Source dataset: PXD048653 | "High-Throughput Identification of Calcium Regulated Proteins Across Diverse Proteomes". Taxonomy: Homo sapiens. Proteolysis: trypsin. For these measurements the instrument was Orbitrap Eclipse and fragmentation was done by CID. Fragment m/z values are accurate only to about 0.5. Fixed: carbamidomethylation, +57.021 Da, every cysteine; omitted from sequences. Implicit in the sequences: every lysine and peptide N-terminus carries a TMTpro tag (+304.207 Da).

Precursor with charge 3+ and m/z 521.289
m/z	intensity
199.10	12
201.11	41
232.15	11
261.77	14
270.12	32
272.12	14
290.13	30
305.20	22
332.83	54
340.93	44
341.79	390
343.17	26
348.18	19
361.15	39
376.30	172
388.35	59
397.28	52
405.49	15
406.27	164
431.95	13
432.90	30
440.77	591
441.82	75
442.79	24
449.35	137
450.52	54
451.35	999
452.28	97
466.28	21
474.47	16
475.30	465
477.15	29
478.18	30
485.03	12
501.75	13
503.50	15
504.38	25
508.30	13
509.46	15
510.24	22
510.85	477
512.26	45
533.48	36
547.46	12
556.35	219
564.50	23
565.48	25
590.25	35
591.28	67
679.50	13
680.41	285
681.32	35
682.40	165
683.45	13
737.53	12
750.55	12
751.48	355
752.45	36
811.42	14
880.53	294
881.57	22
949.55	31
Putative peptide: DLFAECAK
Conf.: 99%
Alternatives: none
Modified residues: only the fixed ones
Backbone bonds with an ion: 5 of 7
Protein: General transcription factor IIH subunit 1 (GTF2H1, P32780)
Location: 241-248
Taxon: Homo sapiens
Stretches of unproven order: D1-L2, C6-A7
Ion assignments:
341.79: y_3^2
376.30: b_4^2
397.28: y_4-H2O^2
406.27: y_4^2
440.77: b_5^2
451.35: y_1
452.28: y_1+i
504.38: y_2-H2O
533.48: b_2
556.35: b_7^2
680.41: b_3
681.32: b_3+i
682.40: y_3
683.45: y_3+i
751.48: b_4
752.45: b_4+i
811.42: y_4
880.53: b_5
881.57: b_5+i